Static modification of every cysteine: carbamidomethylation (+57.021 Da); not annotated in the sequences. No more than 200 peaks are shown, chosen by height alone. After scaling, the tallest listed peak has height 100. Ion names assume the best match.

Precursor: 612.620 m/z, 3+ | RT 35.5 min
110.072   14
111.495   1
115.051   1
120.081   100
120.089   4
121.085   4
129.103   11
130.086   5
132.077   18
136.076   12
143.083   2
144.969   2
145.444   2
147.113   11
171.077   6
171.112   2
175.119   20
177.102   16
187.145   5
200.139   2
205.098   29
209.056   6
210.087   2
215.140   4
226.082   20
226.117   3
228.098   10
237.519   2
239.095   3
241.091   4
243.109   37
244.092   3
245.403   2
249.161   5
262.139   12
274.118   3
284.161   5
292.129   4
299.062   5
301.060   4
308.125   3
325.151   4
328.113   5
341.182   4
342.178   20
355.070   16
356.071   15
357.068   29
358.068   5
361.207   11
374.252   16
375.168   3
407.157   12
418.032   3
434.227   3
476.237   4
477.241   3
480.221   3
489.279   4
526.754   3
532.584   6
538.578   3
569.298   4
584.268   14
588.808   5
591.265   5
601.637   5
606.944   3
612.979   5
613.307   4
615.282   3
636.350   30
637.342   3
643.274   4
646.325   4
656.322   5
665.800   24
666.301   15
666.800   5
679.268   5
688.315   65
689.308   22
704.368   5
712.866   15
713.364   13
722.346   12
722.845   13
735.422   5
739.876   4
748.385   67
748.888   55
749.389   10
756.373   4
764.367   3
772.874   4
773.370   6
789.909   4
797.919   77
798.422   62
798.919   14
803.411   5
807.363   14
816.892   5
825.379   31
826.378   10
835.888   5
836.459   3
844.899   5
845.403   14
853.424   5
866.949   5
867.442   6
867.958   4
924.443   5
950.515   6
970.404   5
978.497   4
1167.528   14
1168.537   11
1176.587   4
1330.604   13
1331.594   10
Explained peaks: 147.113: y1 +K, 262.139: y2 +D, 361.207: y3 +V, 476.237: y4 +D, 591.265: y5 +D, 688.315: y6 +P, 825.379: y7 +H, 924.443: y8 +V, 526.754: y9^2+ +Q, 1167.528: y10 +D, 584.268: y10^2+, 1330.604: y11 +Y, 665.800: y11^2+, 722.346: y12^2+ +L, 772.874: y13^2+ +T, 844.899: y15^2+ +GS, 205.098: b2 +FG, 292.129: b3 +S, 129.103: y1-18, 130.086: y1-17, 807.363: y7-18, 835.888: y15-18^2+, 274.118: b3-18, 375.168: b4-18, 177.102: a2, 606.944: precursor-17^3+, 187.145: int(TL-28), 215.140: int(TL), 244.092: int(DQ), 328.113: int(PDD), 407.157: int(YDQ), 480.221: int(DQVH), 110.072: imm. H, 120.081: imm. F, 136.076: imm. Y, 121.085: imm. F isotope, 666.301: y11^2+ isotope, 666.800: y11^2+ 2nd isotope, 722.845: y12^2+ isotope, 773.370: y13^2+ isotope, 826.378: y7 isotope, 1168.537: y10 isotope
Peptide: FGSTLYDQVHPDDVDK
Certainty: 0.99
Molecular formula: C81H118N20O29
Backbone bonds with an ion: 15 of 15
Protein: Aryl hydrocarbon receptor nuclear translocator (ARNT, P27540)
Species: Homo sapiens
Observed mass: 1834.838 Da

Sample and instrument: The analysed material came from Homo sapiens. Peptides were fragmented with HCD.